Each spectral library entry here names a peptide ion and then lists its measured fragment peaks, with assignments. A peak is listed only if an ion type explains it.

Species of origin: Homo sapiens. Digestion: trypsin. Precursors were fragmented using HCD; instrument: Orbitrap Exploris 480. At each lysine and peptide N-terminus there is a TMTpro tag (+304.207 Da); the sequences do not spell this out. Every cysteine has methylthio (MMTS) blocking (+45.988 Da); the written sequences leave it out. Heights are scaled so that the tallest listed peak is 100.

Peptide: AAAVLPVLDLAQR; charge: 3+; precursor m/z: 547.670
1. 518.326|100 b3
2. 617.394|73 b4
3. 911.531|47 y8
4. 169.134|39 internal PV-28
5. 447.290|38 b2
6. 487.299|34 y4
7. 715.410|31 y6
8. 305.215|26 whole tag
9. 730.480|20 b5
10. 197.129|19 internal PV
11. 602.327|19 y5
12. 175.120|15 y1
13. 425.241|13 internal PVLD
14. 814.479|12 y7
15. 376.252|12 b1
16. 589.399|11 a4
17. 374.216|8 y3
18. 490.332|8 a3
19. 183.150|7 internal LP-28
20. 229.119|6 internal LD
21. 348.256|6 a1
22. 342.203|5 internal LDL
23. 286.152|5 y2-17
24. 211.145|4 internal LP
Certainty: very high